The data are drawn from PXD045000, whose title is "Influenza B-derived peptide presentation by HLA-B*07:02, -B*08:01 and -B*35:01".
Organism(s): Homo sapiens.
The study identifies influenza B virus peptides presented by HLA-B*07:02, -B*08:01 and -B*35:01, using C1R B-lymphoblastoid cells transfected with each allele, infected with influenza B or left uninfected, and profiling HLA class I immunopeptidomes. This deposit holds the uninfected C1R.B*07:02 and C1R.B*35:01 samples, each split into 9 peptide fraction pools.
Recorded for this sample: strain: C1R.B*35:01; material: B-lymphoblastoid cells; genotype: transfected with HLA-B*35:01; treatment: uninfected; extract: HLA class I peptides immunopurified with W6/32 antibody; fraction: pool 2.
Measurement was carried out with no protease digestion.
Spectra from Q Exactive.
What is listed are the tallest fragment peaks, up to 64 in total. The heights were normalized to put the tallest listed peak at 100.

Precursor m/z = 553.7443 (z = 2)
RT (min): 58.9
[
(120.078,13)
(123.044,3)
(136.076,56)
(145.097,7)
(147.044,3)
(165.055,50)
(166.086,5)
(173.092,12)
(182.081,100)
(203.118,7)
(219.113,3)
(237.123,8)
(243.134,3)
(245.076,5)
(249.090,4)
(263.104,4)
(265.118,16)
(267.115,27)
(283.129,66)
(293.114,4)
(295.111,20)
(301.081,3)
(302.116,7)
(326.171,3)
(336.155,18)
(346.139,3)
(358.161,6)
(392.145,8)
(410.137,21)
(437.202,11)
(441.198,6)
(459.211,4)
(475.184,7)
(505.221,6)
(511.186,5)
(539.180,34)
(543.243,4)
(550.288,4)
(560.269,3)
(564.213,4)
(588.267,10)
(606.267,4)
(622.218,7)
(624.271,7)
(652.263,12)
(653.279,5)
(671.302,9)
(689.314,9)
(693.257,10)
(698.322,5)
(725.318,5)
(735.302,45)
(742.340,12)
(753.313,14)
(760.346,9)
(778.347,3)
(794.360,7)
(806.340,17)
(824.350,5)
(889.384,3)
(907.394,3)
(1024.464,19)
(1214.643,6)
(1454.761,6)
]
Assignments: 182.081: y1 | 283.129: y2 | 295.111: b2 | 410.137: b3 | 539.180: b4 | 652.263: b5 | 753.313: b6 | 824.350: b7 | 265.118: y2-H2O | 336.155: y3-H2O | 437.202: y4-H2O | 550.288: y5-H2O | 794.360: y7-H2O | 346.139: b3-CH4SO | 475.184: b4-CH4SO | 588.267: b5-CH4SO | 689.314: b6-CH4SO | 735.302: b6-H2O | 760.346: b7-CH4SO | 806.340: b7-H2O | 907.394: b8-H2O | 267.115: a2 | 511.186: a4 | 624.271: a5 | 725.318: a6 | 145.097: int(TA-CO) | 173.092: int(TA) | 243.134: int(EL) | 245.076: int(DE) | 263.104: int(FD) | 358.161: int(DEL) | 392.145: int(FDE) | 459.211: int(DELT) | 136.076: imm Y
ID: M(+15.99)FDELTATY
How sure: confident
Modifications: oxidation on M1; Bond coverage: 7 of 8; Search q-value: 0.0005; From protein: Serine/threonine-protein phosphatase 2A 56 kDa regulatory subunit epsilon isoform (PPP2R5E, Q16537); Protein positions: 421-429